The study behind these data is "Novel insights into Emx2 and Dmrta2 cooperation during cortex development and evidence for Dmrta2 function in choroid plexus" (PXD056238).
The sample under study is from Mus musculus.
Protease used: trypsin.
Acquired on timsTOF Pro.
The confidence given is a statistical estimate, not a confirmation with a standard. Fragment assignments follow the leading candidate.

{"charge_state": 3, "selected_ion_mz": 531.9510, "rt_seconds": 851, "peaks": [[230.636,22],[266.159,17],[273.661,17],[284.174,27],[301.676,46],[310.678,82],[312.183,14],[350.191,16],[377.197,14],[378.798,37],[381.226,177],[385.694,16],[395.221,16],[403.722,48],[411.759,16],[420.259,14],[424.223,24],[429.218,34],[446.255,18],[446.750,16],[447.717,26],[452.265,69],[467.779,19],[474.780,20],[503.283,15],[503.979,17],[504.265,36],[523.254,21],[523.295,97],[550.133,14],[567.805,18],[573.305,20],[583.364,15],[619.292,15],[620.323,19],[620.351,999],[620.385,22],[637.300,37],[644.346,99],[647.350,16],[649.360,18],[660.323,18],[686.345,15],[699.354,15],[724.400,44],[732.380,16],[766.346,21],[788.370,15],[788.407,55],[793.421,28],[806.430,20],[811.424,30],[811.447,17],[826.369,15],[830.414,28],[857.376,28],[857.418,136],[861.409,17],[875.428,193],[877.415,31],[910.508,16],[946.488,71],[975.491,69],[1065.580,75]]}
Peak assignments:
620.351	y6
875.428	b9
381.226	y3
857.418	b9-18
644.346	b6
523.295	y5
310.678	y6^2
452.265	y4
788.407	b8
403.722	y8^2
724.400	b8-64
429.218	b9-18^2
284.174	y2
573.305	b5
266.159	y2-18
385.694	b8-18^2
395.221	y8-17^2
Match: KPM[+15.9949]SLASGSVPAAPHK
Posterior probability: 99%
Formula: C69H116N20O21S
Precursor error: -2.1 ppm
Bond coverage: 9 of 15
Protein: Microtubule-associated protein 4 (Map4, P27546)
Location: 710-725
Species: Mus musculus
Residues whose order the peaks leave open: K1-L5, S7-G8, H15-K16